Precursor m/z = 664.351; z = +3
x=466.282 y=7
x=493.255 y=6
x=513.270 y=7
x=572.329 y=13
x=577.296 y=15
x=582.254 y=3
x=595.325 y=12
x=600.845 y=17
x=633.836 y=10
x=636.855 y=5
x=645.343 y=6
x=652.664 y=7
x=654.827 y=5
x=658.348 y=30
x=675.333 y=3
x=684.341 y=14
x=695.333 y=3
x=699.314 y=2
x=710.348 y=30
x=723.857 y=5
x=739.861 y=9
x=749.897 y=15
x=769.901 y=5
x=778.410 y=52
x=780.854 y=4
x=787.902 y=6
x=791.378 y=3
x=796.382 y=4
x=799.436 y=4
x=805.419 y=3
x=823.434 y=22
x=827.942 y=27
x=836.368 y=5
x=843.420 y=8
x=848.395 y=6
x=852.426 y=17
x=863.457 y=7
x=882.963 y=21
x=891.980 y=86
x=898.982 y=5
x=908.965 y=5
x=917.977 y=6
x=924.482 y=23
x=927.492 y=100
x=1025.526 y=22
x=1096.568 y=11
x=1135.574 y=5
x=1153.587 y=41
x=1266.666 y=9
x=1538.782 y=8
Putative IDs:
1) HAQVPE[+57.0215]EARELEKELR | 45%
2) H[+57.0215]AQVPEEARELEKELR | 10%
3) none of these | 45%
Same sequence; the site is what is uncertain.
Labelled peaks (first sequence):
572.329 y9^2+
636.855 y10^2+
658.348 precursor-H2O^3+
723.857 b12^2+
769.901 y12-NH3^2+
778.410 y12^2+
787.902 b13^2+
827.942 y13^2+
843.420 b14-H2O^2+
848.395 b7
852.426 b14^2+
882.963 y14-H2O^2+
891.980 y14^2+
908.965 b15^2+
927.492 y15^2+
1538.782 y12-NH3

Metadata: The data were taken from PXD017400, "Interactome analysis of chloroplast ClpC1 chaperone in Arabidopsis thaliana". Organism(s): Arabidopsis thaliana. Recorded for this sample: material: rosette leaf, StrepTactin affinity eluate. The proteins had been digested by trypsin. Instrument used: Q Exactive.